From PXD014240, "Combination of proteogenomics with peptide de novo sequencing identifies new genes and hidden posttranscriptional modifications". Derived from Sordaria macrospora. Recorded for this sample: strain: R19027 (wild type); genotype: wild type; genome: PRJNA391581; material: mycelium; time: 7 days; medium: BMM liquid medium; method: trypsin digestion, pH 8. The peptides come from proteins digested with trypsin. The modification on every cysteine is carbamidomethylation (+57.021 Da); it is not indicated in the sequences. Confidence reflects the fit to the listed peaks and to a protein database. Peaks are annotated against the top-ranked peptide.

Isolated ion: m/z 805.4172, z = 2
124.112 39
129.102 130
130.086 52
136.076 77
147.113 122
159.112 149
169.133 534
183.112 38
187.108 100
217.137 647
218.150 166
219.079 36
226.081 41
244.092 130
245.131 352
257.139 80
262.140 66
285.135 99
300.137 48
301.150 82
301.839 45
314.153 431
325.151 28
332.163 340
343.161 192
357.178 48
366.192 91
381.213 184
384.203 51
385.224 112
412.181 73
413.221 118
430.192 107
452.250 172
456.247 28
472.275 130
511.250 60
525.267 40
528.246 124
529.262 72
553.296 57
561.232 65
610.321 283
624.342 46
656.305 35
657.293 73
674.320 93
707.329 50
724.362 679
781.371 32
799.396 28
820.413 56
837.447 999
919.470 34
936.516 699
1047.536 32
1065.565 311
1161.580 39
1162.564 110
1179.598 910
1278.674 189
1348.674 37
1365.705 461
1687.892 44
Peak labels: 129.102 y1-H2O, 130.086 y1-NH3, 136.076 immonium Y, 147.113 y1, 159.112 int. SV-CO, 187.108 int. SV, 217.137 a2, 218.150 y2, 219.079 int. MS, 226.081 int. NE-H2O, 244.092 int. NE, 245.131 b2, 301.150 int. SVN, 314.153 b3-H2O, 325.151 int. VNE-H2O, 332.163 b3, 343.161 int. VNE, 381.213 y3, 413.221 b4-H2O, 430.192 int. SVNE, 452.250 y4, 456.247 int. NEVI, 528.246 b5-NH3, 553.296 y5, 610.321 y6, 656.305 b6-H2O, 657.293 b6-NH3, 674.320 b6, 707.329 y7-NH3, 724.362 y7, 820.413 y8-NH3, 837.447 y8, 936.516 y9, 1047.536 y10-H2O, 1065.565 y10, 1161.580 y11-H2O, 1162.564 y11-NH3, 1179.598 y11, 1278.674 y12, 1348.674 y13-NH3, 1365.705 y13
Assignment: LMSVNEVINGTAYAK (confident)
Calculated monoisotopic mass: 1608.8181 Da
Matched intensity: 83%
Cleavages seen: 13 of 14
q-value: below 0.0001
Species: Sordaria macrospora
Neutral mass: 1608.820 Da